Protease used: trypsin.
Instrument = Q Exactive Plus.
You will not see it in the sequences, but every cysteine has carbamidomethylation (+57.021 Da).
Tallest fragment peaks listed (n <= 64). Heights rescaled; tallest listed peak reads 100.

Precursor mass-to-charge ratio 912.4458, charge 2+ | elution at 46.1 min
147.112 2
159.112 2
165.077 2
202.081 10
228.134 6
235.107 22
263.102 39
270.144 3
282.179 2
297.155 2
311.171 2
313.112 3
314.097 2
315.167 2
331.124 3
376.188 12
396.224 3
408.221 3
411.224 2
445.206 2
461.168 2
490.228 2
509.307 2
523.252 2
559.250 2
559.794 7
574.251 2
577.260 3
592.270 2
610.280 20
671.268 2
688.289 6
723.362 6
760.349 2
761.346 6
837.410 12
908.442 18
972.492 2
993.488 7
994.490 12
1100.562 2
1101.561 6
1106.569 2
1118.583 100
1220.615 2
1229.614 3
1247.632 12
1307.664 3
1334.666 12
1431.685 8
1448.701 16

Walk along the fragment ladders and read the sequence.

For the precursor at m/z 912.4458 in charge state 2+, the neutral mass is 1822.877 Da.

The y ladder begins at 19.018 (water plus a proton) and is read from the C-terminus:
y1 147.112: +128.094 = K
y3 408.221: +261.109 = perhaps F + N (order unknown)
y4 523.252: +115.031 = D
y5 610.280: +87.028 = S
y6 723.362: +113.082 = L/I
y7 837.410: +114.048 = N
y8 908.442: +71.032 = A
y10 1118.583: +210.141 = perhaps L/I + P (order unknown)
y11 1247.632: +129.049 = E
y12 1334.666: +87.034 = S
y13 1448.701: +114.035 = N
From the end of the y ladder to the whole peptide (MH+): 375.18 = unidentified residues

b ladder as read from the N-terminus, with a proton (1.007) as the base:
b2 263.102: +262.095 = perhaps D + F, or M + M (order unknown)
b3 376.188: +113.086 = L/I
b4 490.228: +114.040 = N
b5 577.260: +87.032 = S

Combined: (262.095 Da)LNSE(210.141 Da)ANLSD(261.109 Da)K. These steps give only the mass of each gap. Leu and Ile weigh the same, so both are written L.

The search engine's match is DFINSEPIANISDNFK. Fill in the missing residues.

Gap 262.095 -> DF (262.095)
Gap 210.141 -> PI (210.137)
Gap 261.109 -> NF (261.111)
Its calculated mass is 1822.874 Da, and the precursor gives 1822.877.

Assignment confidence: 99%
Matched peaks: 147.112 y(1)+ | 408.221 y(3)+ | 523.252 y(4)+ | 610.280 y(5)+ | 723.362 y(6)+ | 837.410 y(7)+ | 908.442 y(8)+ | 1118.583 y(10)+ | 559.794 y(10)++ | 1247.632 y(11)+ | 1334.666 y(12)+ | 1448.701 y(13)+ | 263.102 b(2)+ | 376.188 b(3)+ | 490.228 b(4)+ | 577.260 b(5)+ | 592.270 y(5)-H2O+ | 1100.562 y(10)-H2O+ | 1101.561 y(10)-NH3+ | 1229.614 y(11)-H2O+ | 1431.685 y(13)-NH3+ | 559.250 b(5)-H2O+ | 688.289 b(6)-H2O+ | 235.107 a(2)+ | 202.081 NS internal | 228.134 IN internal | 282.179 PIA internal | 297.155 INS-H2O internal | 313.112 NSE-H2O internal | 315.167 INS internal | 331.124 NSE internal | 396.224 PIAN internal | 411.224 EPIA internal | 509.307 PIANI internal